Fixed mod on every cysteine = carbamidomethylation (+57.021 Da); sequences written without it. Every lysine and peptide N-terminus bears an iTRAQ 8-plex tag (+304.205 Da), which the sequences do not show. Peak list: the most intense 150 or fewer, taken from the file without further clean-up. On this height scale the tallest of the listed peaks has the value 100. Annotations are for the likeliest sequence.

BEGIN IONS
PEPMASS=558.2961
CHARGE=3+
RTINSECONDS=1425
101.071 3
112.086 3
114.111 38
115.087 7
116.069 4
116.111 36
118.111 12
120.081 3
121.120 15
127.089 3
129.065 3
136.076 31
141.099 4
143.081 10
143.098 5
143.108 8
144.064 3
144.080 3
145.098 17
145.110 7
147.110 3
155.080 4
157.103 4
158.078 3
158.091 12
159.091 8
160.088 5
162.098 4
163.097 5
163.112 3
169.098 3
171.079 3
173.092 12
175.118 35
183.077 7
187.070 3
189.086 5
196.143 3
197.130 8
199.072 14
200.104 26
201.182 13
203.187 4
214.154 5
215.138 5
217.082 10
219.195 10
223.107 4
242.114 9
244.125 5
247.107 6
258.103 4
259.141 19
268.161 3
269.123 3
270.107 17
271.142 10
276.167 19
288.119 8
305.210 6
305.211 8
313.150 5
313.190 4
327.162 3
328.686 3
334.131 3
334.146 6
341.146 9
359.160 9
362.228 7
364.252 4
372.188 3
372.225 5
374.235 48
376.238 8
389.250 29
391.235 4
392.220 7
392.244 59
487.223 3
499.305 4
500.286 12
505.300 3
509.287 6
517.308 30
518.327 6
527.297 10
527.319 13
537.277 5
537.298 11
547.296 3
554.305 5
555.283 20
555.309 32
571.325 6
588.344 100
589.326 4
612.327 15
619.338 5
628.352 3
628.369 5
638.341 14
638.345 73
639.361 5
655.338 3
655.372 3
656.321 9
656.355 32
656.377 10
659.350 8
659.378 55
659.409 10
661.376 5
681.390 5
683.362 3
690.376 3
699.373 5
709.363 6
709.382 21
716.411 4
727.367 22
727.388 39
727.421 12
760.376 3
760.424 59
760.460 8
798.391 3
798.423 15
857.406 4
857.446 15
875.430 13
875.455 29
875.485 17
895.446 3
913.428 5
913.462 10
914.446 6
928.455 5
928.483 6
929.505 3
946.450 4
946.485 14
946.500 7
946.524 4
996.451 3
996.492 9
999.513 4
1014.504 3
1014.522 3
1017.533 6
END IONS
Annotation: y(1) at 175.12, y(2) at 276.17, y(3) at 389.25, y(4) at 517.31, y(5) at 588.34, y(6) at 659.38, y(7) at 760.42, y(8) at 875.46, y(9) at 946.50, y(10) at 1017.53, b(1) at 392.24, b(2) at 555.31, b(3) at 656.36, b(4) at 727.39, b(5) at 798.42, b(6) at 913.46, b(7) at 1014.50, y(1)-NH3 at 158.09, y(2)-NH3 at 259.14, y(3)-NH3 at 372.23, y(4)-H2O at 499.31, y(4)-NH3 at 500.29, y(5)-NH3 at 571.33, y(8)-H2O at 857.45, y(9)-H2O at 928.48, y(10)-H2O at 999.51, b(2)-H2O at 537.30, b(3)-H2O at 638.35, b(4)-H2O at 709.38, b(6)-H2O at 895.45, b(7)-H2O at 996.49, a(1) at 364.25, a(2) at 527.32, a(3) at 628.37, int AA-CO at 115.09, int AA at 143.08, int TA-CO at 145.10, int TA-H2O at 155.08, int TA at 173.09, int AD at 187.07, int DT-CO at 189.09, int IT-H2O at 197.13, int DT-H2O at 199.07, int AQ at 200.10, int IT at 215.14, int DT at 217.08, int ADT-H2O at 270.11, int AAQ at 271.14, int ADT at 288.12, int TAAQ at 372.19, imm Q at 101.07, imm R-NH3 at 112.09, imm Y at 136.08, intact tag at 305.21, reporter ion at 114.11, reporter ion at 116.11, reporter ion at 118.11, reporter ion at 121.12
Proposed sequence: SYTAADTAAQITR, 99%
Mods: only the fixed ones | Molecular formula: C64[13C]7H117N20[15N]O25 | Mass error: -4.2 ppm | Share of listed intensity explained: 65% | Bonds covered: 12 of 12 | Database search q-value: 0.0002 | Measured neutral mass: 1671.866 Da | Order not shown by the fragments: none

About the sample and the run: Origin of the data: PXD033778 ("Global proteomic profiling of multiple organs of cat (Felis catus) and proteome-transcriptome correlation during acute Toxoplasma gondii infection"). Sample origin: Felis catus. Proteolysis: trypsin. Note that the instrument was TripleTOF 5600.